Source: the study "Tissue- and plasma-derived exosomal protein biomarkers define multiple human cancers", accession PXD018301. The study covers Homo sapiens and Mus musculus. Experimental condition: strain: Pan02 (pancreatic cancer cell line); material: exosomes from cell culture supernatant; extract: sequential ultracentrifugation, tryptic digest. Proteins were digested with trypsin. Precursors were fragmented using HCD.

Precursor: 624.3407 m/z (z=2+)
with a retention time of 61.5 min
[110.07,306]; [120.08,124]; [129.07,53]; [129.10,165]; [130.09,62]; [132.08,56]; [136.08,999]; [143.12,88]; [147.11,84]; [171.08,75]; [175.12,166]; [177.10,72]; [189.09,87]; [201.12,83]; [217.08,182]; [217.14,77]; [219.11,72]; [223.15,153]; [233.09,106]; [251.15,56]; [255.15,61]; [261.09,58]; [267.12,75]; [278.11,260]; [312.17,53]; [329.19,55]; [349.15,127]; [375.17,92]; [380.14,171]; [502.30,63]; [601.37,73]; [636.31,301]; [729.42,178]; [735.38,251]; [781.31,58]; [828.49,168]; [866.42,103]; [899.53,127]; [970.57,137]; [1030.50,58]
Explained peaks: 175.12 is y(1) | 502.30 is y(4) | 601.37 is y(5) | 729.42 is y(6) | 828.49 is y(7) | 899.53 is y(8) | 970.57 is y(9) | 278.11 is b(2) | 349.15 is b(3) | 261.09 is b(2)-NH3 | 136.08 is Y immonium
Top candidate: YNAAVQVEVVR
Confidence in the match: 0.99
Monoisotopic mass: 1246.6670 Da; Mass error: -0.1 ppm; Explained intensity: 43%; Cleavages seen: 7 of 10; Precursor neutral mass: 1246.667 Da